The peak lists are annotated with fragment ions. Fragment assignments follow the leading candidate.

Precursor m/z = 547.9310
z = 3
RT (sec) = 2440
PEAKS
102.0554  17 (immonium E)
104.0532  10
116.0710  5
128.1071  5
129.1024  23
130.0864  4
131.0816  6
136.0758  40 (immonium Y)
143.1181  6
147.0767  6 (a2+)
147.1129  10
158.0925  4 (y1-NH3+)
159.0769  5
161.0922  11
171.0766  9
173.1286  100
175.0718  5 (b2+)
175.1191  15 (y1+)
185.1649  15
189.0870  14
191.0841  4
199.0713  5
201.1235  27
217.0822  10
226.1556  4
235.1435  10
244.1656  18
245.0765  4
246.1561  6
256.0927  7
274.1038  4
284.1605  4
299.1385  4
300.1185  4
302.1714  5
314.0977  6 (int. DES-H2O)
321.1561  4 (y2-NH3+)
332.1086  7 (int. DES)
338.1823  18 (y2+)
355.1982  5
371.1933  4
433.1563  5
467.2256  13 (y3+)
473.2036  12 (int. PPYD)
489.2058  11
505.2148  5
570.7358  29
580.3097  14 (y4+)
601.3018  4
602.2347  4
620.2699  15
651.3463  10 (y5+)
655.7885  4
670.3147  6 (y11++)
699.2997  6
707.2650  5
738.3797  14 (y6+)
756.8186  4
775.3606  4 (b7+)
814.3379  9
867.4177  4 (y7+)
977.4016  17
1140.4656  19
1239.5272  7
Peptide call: SSKPPYDESALEYR
Certainty: secure
Modified residues: none | Precursor error: +1.8 ppm | Bonds covered: 9 of 13 | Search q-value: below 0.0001 | Protein: RNA-binding protein spenito (nito, Q7KMJ6) | Residues: 480-493 | Species: Drosophila melanogaster | Order taken from the database: P4-D7

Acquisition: Material from Drosophila melanogaster was analysed. Digest: trypsin. The instrument was Q Exactive, and the fragmentation method was HCD.